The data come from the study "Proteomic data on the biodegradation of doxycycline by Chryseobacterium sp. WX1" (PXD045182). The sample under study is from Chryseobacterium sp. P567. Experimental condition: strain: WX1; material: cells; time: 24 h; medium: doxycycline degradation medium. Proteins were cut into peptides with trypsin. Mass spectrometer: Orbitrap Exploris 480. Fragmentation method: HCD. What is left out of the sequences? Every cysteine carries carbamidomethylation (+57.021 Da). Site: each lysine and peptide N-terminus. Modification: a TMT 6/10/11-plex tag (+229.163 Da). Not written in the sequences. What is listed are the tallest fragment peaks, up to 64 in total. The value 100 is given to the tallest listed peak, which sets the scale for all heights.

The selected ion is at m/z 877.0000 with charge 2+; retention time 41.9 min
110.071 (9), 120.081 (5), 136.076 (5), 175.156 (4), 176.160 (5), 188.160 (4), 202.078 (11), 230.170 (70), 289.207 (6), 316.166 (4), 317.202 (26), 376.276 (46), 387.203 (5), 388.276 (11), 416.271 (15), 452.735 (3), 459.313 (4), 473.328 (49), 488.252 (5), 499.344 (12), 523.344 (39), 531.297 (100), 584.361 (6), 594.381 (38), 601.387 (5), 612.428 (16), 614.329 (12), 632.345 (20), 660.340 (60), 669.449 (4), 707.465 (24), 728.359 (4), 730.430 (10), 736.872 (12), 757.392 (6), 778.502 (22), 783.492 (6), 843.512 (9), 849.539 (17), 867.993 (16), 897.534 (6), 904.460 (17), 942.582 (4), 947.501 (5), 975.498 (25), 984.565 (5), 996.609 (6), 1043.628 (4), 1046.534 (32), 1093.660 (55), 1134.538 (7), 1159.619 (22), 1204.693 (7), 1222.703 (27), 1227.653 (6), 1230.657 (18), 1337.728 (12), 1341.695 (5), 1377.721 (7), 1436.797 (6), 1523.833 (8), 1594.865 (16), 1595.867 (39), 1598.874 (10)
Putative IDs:
#1 SVDEPFAALAFK, near certain
Modified residues: only the fixed ones
Formula: C77[13C]8H131N15[15N]2O22
Calculated monoisotopic mass: 1751.9864 Da
Error: -0.5 ppm
Explained intensity: 71%
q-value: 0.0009
Termini: one end was not made by the enzyme
Order not shown by the fragments: none
Explained peaks: 531.30 b3, 230.17 tag ion, 660.34 b4, 1093.66 y8, 376.28 y1, 523.34 y2, 594.38 y3, 1046.53 b8, 1222.70 y9, 317.20 b1, 975.50 b7, 707.47 y4, 778.50 y5, 1159.62 b9, 632.35 a4, 1230.66 b10, 904.46 b6, 849.54 y6, 867.99 precursor-18^2, 416.27 b2, 1337.73 y10, 388.28 a2, 1204.69 y9-18, 1377.72 b11, 289.21 a1, 1436.80 y11, 996.61 y7, 757.39 b5, 387.20 internal PFAA, 947.50 a7, 120.08 immonium F, 316.17 internal PFA